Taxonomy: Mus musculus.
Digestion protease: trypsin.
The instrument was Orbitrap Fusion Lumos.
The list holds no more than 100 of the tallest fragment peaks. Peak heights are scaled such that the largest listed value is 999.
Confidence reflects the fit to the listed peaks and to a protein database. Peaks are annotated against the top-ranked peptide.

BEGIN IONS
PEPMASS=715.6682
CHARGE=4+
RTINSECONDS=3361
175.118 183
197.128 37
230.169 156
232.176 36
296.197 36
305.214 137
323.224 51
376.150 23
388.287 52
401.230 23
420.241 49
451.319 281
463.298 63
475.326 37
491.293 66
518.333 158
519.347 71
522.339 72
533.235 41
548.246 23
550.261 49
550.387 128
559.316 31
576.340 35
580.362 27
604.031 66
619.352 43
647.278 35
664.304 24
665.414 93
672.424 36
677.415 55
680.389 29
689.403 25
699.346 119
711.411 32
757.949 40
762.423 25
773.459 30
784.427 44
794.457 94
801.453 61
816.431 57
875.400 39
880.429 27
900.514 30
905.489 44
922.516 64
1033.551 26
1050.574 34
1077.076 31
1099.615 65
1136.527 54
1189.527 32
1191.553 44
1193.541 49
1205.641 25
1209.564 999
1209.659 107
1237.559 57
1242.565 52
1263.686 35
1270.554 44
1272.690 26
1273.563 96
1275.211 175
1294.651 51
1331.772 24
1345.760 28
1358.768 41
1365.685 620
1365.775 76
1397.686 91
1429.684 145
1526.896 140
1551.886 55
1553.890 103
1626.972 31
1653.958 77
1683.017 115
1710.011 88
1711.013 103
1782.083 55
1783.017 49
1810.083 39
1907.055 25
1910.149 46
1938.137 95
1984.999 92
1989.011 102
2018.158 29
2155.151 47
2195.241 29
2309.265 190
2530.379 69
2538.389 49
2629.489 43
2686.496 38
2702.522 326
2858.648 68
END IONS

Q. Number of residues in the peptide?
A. Its length is 17 residues.

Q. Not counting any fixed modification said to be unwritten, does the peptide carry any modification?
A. Modified: yes (a TMTpro tag on the N-terminus, a TMTpro tag on K8 and a TMTpro tag on K17).

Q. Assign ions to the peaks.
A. 451.319: y1; 550.387: y2; 665.414: y3; 794.457: y4; 922.516: y5; 1050.574: y6; 1345.760: y9; 420.241: b1; 576.340: b2; 801.453: b4; 401.230: b4^2; 757.949: b8^2; 1711.013: b10; 1810.083: b11; 604.031: b11^3; 1938.137: b12; 689.403: b13^3; 2195.241: b14; 905.489: y5-17; 1033.551: y6-17; 559.316: b2-17; 784.427: b4-17; 773.459: a4; 1683.017: a10; 1782.083: a11; 1910.149: a12; 711.411: p-17^4; 305.214: intact tag

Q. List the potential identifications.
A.
1) [+304.2071]-DRPQPPSK[+304.2071]PVVQQEDVK[+304.2071] (almost certain)